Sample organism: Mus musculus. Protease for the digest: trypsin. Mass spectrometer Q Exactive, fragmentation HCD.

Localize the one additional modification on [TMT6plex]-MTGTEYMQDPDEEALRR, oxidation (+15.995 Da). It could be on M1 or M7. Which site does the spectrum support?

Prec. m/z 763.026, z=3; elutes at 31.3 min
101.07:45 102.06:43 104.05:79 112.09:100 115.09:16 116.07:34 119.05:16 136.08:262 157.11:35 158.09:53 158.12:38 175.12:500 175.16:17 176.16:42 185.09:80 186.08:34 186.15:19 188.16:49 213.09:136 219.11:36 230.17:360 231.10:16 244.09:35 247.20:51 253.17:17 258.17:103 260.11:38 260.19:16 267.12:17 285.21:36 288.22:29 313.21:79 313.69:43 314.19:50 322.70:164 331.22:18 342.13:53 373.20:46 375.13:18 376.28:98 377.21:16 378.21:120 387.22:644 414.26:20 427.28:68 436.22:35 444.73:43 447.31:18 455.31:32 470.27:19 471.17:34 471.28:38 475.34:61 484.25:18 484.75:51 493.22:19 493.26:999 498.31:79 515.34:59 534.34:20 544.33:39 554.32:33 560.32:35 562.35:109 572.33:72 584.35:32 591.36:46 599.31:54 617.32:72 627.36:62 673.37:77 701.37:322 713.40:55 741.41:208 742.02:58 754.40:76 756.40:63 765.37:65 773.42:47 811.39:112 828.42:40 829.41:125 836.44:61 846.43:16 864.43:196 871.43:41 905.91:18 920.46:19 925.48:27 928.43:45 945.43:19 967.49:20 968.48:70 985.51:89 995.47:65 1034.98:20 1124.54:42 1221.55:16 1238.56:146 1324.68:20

Evidence: b1 at 377.21, b5 at 765.37 and b6 at 928.43. Fits M1. Does not fit M7. The modification lies on M1, hence [TMT6plex]-M[Oxidation]TGTEYMQDPDEEALRR.

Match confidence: secure
Labelled peaks: 101.07 -> Imm-Q, 102.06 -> Imm-E, 104.05 -> Imm-M, 112.09 -> Imm-R-NH3, 136.08 -> Imm-Y, 157.11 -> y1-H2O, 158.09 -> y1-NH3, 175.12 -> y1, 185.09 -> int(DP-CO), 213.09 -> int(DP), 230.17 -> cleaved tag, 231.10 -> int(TE), 244.09 -> int(QD), 258.17 -> y4++, 260.11 -> int(MQ), 313.21 -> y2-H2O, 313.69 -> y5-H2O++, 314.19 -> y2-NH3, 322.70 -> y5++, 331.22 -> y2, 342.13 -> int(PDE), 375.13 -> int(MQD), 377.21 -> b1, 378.21 -> y6-H2O++, 387.22 -> y6++, 414.26 -> b2-CH4SO, 427.28 -> y3-NH3, 436.22 -> y7-NH3++, 444.73 -> y7++, 470.27 -> int(EALR), 471.17 -> int(PDEE), 471.28 -> b3-CH4SO, 484.25 -> y8-H2O++, 484.75 -> y8-NH3++, 493.26 -> y8++, 498.31 -> y4-NH3, 515.34 -> y4, 572.33 -> b4-CH4SO, 627.36 -> y5-NH3, 701.37 -> b5-CH4SO, 756.40 -> y6-NH3, 765.37 -> b5, 773.42 -> y6, 864.43 -> b6-CH4SO, 871.43 -> y7-NH3, 928.43 -> b6, 968.48 -> y8-NH3, 985.51 -> y8, 995.47 -> b7-CH4SO, 1238.56 -> b9-CH4SO